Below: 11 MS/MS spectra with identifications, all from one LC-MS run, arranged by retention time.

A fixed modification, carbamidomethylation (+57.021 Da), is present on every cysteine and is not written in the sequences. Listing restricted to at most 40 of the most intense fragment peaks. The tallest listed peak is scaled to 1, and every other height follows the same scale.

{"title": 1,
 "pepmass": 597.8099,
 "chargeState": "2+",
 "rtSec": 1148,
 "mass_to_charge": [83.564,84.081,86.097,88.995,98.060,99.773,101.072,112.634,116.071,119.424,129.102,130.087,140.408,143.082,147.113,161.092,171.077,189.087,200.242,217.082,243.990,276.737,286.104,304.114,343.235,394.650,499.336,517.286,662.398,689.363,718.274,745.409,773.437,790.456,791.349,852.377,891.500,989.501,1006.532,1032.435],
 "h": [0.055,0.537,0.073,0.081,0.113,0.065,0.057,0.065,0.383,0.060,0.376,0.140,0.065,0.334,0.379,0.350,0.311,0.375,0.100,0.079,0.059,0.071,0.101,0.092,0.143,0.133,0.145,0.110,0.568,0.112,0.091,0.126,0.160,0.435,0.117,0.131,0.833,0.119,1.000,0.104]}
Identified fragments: 147.113 (y1+ +K), 343.235 (y3+ +PV), 499.336 (y4+ +R), 662.398 (y5+ +Y), 790.456 (y6+ +Q), 891.500 (y7+ +T), 1006.532 (y8+ +D), 189.087 (b2+ +ST), 304.114 (b3+ +D), 852.377 (b7+), 129.102 (y1-H2O+), 130.087 (y1-NH3+), 773.437 (y6-NH3+), 989.501 (y8-NH3+), 171.077 (b2-H2O+), 286.104 (b3-H2O+), 161.092 (a2+), 217.082 (TD internal), 84.081 (Imm-K-NH3), 101.072 (Imm-Q)
Sequences that fit: {"STDTQYRPVK": "confident"}

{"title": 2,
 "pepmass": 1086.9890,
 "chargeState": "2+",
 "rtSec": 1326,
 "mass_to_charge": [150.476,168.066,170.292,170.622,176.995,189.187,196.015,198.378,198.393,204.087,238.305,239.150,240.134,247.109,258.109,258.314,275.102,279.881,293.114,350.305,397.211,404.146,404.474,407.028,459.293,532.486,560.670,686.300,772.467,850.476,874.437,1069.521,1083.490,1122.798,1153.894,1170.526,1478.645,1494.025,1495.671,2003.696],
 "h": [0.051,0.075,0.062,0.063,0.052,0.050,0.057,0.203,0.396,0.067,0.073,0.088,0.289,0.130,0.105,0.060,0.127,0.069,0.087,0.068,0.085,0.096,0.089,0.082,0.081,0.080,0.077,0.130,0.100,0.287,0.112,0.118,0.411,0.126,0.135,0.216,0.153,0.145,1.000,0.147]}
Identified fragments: 397.211 (y3+ +SYK), 686.300 (y6+ +SSD), 1083.490 (y10+), 1170.526 (y11+ +S), 1495.671 (y14+ +PNN), 293.114 (b2+ +EY), 1478.645 (y14-NH3+), 275.102 (b2-H2O+), 404.146 (b3-H2O+)
Sequences that fit: {"EYEQKPNNSPATQSSDSYK": "fairly confident"}

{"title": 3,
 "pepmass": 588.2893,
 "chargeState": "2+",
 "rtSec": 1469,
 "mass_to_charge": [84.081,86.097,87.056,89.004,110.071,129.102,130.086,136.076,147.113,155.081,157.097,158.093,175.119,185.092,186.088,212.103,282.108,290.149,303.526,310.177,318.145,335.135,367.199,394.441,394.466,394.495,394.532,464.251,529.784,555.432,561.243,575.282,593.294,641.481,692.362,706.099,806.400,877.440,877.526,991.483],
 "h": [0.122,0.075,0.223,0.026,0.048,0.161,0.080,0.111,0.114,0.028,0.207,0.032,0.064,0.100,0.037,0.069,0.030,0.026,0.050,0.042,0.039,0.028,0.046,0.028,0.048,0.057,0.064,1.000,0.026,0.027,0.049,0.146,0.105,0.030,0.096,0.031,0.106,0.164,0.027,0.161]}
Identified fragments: 147.113 (y1+ +K), 310.177 (y2+ +Y), 367.199 (y3+ +G), 464.251 (y4+ +P), 593.294 (y5+ +E), 692.362 (y6+ +V), 806.400 (y7+ +N), 877.440 (y8+ +A), 991.483 (y9+ +N), 185.092 (b2+ +SP), 129.102 (y1-H2O+), 130.086 (y1-NH3+), 575.282 (y5-H2O+), 282.108 (b3-NH3+), 157.097 (a2+), 155.081 (PG internal), 158.093 (NA-CO internal), 186.088 (NA internal), 212.103 (PN internal), 318.145 (PGY internal), 84.081 (Imm-K-NH3), 87.056 (Imm-N), 136.076 (Imm-Y)
Sequences that fit: {"SPNANVEPGYK": "confident"}

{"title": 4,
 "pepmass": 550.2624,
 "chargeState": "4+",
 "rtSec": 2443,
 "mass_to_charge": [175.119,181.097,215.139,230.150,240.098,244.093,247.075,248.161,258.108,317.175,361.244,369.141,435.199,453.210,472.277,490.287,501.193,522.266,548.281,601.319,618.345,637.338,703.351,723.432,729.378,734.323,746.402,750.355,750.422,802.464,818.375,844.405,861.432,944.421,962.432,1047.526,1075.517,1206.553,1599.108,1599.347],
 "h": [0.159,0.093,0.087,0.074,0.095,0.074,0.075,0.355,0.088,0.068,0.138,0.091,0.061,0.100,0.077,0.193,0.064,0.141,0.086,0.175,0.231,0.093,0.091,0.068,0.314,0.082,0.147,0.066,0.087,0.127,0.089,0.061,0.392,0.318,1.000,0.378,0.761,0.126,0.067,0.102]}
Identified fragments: 248.161 (y2+ +TK), 361.244 (y3+ +I), 490.287 (y4+ +E), 618.345 (y5+ +Q), 746.402 (y6+ +Q), 861.432 (y7+ +D), 453.210 (b4+), 703.351 (b6+ +IH), 818.375 (b7+ +D), 962.432 (b9+ +SG), 1075.517 (b10+ +L), 1206.553 (b11+ +M), 230.150 (y2-H2O+), 472.277 (y4-H2O+), 601.319 (y5-NH3+), 729.378 (y6-NH3+), 844.405 (y7-NH3+), 435.199 (b4-H2O+), 548.281 (b5-H2O+), 944.421 (b9-H2O+), 1047.526 (a10+), 215.139 (IT internal), 240.098 (QE-H2O internal), 244.093 (DQ internal), 247.075 (MD internal), 258.108 (QE internal), 501.193 (DQQE internal)
Sequences that fit: {"LDHSIHDSGLMMDQQEITK": "confident"}

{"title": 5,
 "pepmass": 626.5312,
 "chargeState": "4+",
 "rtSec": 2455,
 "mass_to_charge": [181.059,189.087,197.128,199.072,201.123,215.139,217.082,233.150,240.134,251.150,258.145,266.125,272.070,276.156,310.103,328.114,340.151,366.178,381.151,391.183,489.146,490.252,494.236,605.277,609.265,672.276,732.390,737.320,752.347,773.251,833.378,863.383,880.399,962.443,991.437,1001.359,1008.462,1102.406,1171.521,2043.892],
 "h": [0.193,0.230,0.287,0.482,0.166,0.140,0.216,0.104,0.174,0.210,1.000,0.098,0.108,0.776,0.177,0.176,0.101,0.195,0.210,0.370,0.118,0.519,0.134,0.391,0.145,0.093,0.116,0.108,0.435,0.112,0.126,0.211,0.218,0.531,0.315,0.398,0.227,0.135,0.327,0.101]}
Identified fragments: 276.156 (y2+ +EK), 391.183 (y3+ +D), 490.252 (y4+ +V), 605.277 (y5+ +D), 752.347 (y6+ +F), 880.399 (y7+ +Q), 1008.462 (y8+ +Q), 1171.521 (y9+ +Y), 217.082 (b2+ +ES), 258.145 (y2-H2O+), 863.383 (y7-NH3+), 991.437 (y8-NH3+), 199.072 (b2-H2O+), 328.114 (b3-H2O+), 189.087 (a2+), 251.150 (LH internal), 266.125 (HQ internal), 366.178 (DLH internal), 381.151 (HQD internal), 494.236 (DLHQ internal)
Sequences that fit: {"ESEIDLHQDQHYQQFDVDEK": "fairly confident"}

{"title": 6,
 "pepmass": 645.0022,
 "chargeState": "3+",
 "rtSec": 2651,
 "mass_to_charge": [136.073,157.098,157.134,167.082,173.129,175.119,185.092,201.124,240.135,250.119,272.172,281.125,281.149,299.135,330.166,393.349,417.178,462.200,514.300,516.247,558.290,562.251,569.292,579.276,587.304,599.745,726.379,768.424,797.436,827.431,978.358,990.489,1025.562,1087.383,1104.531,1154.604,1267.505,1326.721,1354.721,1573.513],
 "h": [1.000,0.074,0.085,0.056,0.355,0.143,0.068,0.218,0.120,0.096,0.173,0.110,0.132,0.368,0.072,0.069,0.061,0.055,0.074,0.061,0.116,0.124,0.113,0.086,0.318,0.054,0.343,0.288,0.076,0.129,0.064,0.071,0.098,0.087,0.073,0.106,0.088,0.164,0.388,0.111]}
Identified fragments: 281.149 (y2+ +YV), 579.276 (y5+ +PSN), 201.124 (b2+ +SL), 330.166 (b3+ +E), 587.304 (b5+ +KE), 797.436 (b7+ +PL), 1354.721 (b13+), 562.251 (y5-NH3+), 569.292 (b5-H2O+), 173.129 (a2+), 1326.721 (a13+), 157.098 (PS-CO internal), 167.082 (PS-H2O internal), 185.092 (PS internal), 281.125 (PSN-H2O internal), 299.135 (PSN internal), 462.200 (PSNY internal), 136.073 (Imm-Y)
Sequences that fit: {"SLEKEPLKDGSGIPSNYV": "fairly confident"}

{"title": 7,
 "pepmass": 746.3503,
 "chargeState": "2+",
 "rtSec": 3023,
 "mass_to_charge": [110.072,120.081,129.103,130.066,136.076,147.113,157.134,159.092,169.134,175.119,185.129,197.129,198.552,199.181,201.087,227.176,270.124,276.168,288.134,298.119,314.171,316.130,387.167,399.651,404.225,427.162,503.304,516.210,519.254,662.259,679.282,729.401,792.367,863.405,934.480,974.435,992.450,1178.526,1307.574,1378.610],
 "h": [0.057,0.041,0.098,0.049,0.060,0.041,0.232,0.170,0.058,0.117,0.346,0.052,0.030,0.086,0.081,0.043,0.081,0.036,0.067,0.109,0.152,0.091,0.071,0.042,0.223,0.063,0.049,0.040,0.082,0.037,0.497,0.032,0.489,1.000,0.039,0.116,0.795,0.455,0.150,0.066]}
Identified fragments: 175.119 (y1+ +R), 276.168 (y2+ +T), 404.225 (y3+ +Q), 519.254 (y4+ +D), 679.282 (y5+ +C), 792.367 (y6+ +L), 863.405 (y7+ +A), 992.450 (y8+ +E), 1178.526 (y9+ +W), 1307.574 (y10+ +E), 1378.610 (y11+ +A), 185.129 (b2+ +LA), 314.171 (b3+ +E), 662.259 (y5-NH3+), 974.435 (y8-H2O+), 157.134 (a2+), 201.087 (AE internal), 288.134 (EW-CO internal), 298.119 (EW-H2O internal), 316.130 (EW internal), 387.167 (AEW internal), 516.210 (AEWE internal), 159.092 (Imm-W)
Sequences that fit: {"LAEWEALCDQTR": "confident"}

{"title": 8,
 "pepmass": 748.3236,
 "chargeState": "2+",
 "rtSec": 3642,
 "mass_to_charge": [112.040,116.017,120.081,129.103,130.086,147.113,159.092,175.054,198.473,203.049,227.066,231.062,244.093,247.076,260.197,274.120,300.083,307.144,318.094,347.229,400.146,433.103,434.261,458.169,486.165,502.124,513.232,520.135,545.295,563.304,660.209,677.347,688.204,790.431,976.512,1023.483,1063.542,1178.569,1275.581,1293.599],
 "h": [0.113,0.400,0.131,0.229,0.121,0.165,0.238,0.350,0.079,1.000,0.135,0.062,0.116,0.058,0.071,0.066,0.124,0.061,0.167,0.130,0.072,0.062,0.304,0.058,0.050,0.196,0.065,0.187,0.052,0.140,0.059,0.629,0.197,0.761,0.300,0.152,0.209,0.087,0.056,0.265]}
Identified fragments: 147.113 (y1+ +K), 260.197 (y2+ +I), 347.229 (y3+ +S), 434.261 (y4+ +S), 563.304 (y5+ +E), 677.347 (y6+ +N), 790.431 (y7+ +L), 976.512 (y8+ +W), 1063.542 (y9+ +S), 1178.569 (y10+ +D), 1293.599 (y11+ +D), 203.049 (b1+ +[Acetyl]-C), 433.103 (b3+ +DD), 520.135 (b4+ +S), 129.103 (y1-H2O+), 130.086 (y1-NH3+), 545.295 (y5-H2O+), 1275.581 (y11-H2O+), 502.124 (b4-H2O+), 688.204 (b5-H2O+), 175.054 (a1+), 231.062 (DD internal), 244.093 (NE internal), 274.120 (SW internal), 300.083 (DDS-H2O internal), 318.094 (DDS internal), 159.092 (Imm-W)
Sequences that fit: {"[Acetyl]-CDDSWLNESSIK": "confident"}

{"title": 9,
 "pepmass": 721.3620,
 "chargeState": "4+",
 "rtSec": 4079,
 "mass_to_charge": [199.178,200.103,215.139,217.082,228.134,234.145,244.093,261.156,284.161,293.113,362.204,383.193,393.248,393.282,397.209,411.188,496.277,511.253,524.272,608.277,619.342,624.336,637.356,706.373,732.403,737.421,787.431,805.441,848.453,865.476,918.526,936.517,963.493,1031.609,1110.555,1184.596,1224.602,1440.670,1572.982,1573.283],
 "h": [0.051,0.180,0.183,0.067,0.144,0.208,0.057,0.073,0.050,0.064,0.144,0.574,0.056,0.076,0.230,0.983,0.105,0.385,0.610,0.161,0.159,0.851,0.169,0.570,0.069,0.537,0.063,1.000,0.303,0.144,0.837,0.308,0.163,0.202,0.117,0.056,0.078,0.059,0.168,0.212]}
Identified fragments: 234.145 (y2+ +SK), 397.209 (y3+ +Y), 511.253 (y4+ +N), 624.336 (y5+ +L), 737.421 (y6+ +I), 865.476 (y7+ +Q), 936.517 (y8+ +A), 215.139 (b2+ +LT), 1184.596 (b10+), 848.453 (y7-NH3+), 284.161 (b3-H2O+), 200.103 (AQ internal), 217.082 (SE internal), 228.134 (IN internal), 244.093 (EN internal), 293.113 (YE internal)
Sequences that fit: {"LTSENFELLHINQDYEAQILNYSK": "fairly confident"}

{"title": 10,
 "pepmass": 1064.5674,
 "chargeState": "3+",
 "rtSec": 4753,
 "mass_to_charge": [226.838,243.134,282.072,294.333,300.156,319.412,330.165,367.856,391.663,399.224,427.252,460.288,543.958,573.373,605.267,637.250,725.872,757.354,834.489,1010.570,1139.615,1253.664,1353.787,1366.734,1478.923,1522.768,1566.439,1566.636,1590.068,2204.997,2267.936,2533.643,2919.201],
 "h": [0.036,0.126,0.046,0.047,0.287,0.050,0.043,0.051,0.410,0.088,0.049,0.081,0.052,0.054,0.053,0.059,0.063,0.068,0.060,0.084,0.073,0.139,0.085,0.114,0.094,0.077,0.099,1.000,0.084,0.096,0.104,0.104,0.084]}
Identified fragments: 460.288 (y4+), 573.373 (y5+ +I), 1010.570 (y9+), 1139.615 (y10+ +E), 1253.664 (y11+ +N), 1366.734 (y12+ +L), 243.134 (b2+ +IE), 300.156 (b3+ +G), 399.224 (b4+ +V), 330.165 (LES internal)
Sequences that fit: {"IEGVLESSELVNQLNSILNEHQTAIITAR": "fairly confident"}

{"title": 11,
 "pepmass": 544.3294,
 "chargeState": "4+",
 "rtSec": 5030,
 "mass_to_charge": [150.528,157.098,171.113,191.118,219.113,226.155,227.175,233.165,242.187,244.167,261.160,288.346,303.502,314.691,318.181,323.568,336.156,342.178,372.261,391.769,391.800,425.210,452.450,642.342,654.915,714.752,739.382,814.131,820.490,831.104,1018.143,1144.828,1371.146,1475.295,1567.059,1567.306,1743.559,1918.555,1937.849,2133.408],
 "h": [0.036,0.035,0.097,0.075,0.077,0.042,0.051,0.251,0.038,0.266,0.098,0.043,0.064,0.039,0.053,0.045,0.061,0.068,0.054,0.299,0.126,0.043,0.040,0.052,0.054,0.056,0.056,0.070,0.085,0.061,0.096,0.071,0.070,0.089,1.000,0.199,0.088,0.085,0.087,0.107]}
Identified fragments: 244.167 (y2+ +PK), 372.261 (y3+ +K), 820.490 (y7+), 171.113 (b2+ +VA), 318.181 (b3+ +F), 226.155 (y2-H2O+)
Sequences that fit: {"VAFLLGVNAKDLLTSFLKPK": "fairly confident"}

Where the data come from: The biological material was derived from Schistosoma mansoni. Experimental condition: material: esophageal fragment; time: adult, 45 days after mouse infection. The digestion used trypsin.